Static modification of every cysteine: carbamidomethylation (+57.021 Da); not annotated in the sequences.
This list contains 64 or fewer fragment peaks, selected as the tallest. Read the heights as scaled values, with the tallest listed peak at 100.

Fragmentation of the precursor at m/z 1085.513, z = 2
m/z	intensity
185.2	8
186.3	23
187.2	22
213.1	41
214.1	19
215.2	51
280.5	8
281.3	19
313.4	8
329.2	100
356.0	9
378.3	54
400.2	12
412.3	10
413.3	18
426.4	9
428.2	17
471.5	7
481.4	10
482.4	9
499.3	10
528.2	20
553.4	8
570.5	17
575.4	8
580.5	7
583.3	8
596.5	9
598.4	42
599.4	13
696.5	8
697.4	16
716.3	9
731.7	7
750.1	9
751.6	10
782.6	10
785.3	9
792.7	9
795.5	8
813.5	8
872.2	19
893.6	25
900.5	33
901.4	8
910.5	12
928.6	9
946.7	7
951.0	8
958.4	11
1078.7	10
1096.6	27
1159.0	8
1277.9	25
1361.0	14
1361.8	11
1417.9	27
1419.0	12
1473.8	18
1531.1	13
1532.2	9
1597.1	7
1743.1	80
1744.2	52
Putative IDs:
1. VGEGGVVVPVPSLDDADGEPDF	0.90
Mods: none
Calculated mass: 2169.0114 Da
Bonds covered: 7 of 21
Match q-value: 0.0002
Source protein: MutT/nudix family protein (DR_0550, Q9RWW5)
Residues: 229-250
Measured neutral mass: 2169.011 Da
Order taken from the database: V1-G5, P9-V10, P11-E19, D21-F22
Peak labels:
185.2	8	n/a
186.3	23	n/a
187.2	22	n/a
213.1	41	n/a
214.1	19	n/a
215.2	51	n/a
280.5	8	n/a
281.3	19	y2
313.4	8	n/a
329.2	100	n/a
356.0	9	n/a
378.3	54	y3
400.2	12	b5
412.3	10	n/a
413.3	18	n/a
426.4	9	n/a
428.2	17	n/a
471.5	7	a6
481.4	10	b6-H2O
482.4	9	n/a
499.3	10	b6
528.2	20	n/a
553.4	8	n/a
570.5	17	a7
575.4	8	n/a
580.5	7	b7-H2O
583.3	8	n/a
596.5	9	n/a
598.4	42	b7
599.4	13	b7 iso1
696.5	8	n/a
697.4	16	b8
716.3	9	n/a
731.7	7	n/a
750.1	9	n/a
751.6	10	n/a
782.6	10	n/a
785.3	9	n/a
792.7	9	n/a
795.5	8	n/a
813.5	8	n/a
872.2	19	n/a
893.6	25	b10
900.5	33	n/a
901.4	8	n/a
910.5	12	n/a
928.6	9	n/a
946.7	7	n/a
951.0	8	n/a
958.4	11	n/a
1078.7	10	n/a
1096.6	27	n/a
1159.0	8	n/a
1277.9	25	y12 or a14
1361.0	14	n/a
1361.8	11	n/a
1417.9	27	n/a
1419.0	12	n/a
1473.8	18	y14
1531.1	13	n/a
1532.2	9	n/a
1597.1	7	n/a
1743.1	80	n/a
1744.2	52	n/a

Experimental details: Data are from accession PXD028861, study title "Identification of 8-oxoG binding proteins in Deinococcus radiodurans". Source species: Deinococcus radiodurans R1 = ATCC 13939 = DSM 20539. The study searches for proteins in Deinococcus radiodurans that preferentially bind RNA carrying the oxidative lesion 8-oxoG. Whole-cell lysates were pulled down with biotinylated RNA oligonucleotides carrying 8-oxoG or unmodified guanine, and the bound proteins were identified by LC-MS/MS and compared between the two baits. Sample details: strain: R1 (ATCC 13939); material: whole-cell lysate; genotype: wild type; treatment: 8-oxoG-modified RNA bait; medium: TGY; time: harvested at OD600 0.8; extract: RNA affinity pull-down eluate. Proteins were digested with trypsin. Method used for fragmentation: HCD. MS2 resolution: low (0.5 m/z tolerance).